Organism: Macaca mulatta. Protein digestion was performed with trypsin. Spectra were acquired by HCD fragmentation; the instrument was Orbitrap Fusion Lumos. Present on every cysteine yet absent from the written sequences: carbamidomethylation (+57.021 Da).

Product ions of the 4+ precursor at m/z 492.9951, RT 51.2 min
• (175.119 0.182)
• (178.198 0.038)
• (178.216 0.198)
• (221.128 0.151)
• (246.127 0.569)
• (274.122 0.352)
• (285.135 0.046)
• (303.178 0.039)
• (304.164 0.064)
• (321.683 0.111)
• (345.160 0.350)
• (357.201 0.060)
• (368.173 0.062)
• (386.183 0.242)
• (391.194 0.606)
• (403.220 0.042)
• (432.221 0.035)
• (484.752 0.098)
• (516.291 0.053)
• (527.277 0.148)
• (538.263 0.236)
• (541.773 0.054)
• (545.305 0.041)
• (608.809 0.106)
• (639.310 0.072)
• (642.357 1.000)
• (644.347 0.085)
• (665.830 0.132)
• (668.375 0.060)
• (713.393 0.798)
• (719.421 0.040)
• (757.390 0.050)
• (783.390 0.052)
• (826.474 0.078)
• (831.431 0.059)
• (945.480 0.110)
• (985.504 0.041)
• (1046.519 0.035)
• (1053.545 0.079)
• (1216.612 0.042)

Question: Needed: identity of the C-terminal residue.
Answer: R = arginine.

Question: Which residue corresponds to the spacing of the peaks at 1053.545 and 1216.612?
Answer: The gap equals 163.067 and corresponds to tyrosine (Y), which has a residue mass of 163.063.

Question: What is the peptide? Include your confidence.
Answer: {"TFHPLRTEAYNTFSER": "99%"}

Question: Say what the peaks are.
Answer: 175.119 [y1] | 221.128 [a2] | 304.164 [y2] | 368.173 [b3-18] | 386.183 [b3] | 391.194 [y3] | 527.277 [b9^2] | 538.263 [y4] | 608.809 [b10^2] | 639.310 [y5] | 665.830 [b11^2] | 668.375 [int(PLRTEA)] | 783.390 [y13-18^2] | 1053.545 [b9] | 1216.612 [b10]
Apparently also in the isolation window: CLAPLEGAR, 2+, precursor 493.76. Ions: 274.122 [b2] | 303.178 [y3] | 345.160 [b3] | 432.221 [y4] | 545.305 [y5] | 642.357 [y6] | 713.393 [y7] | 826.474 [y8]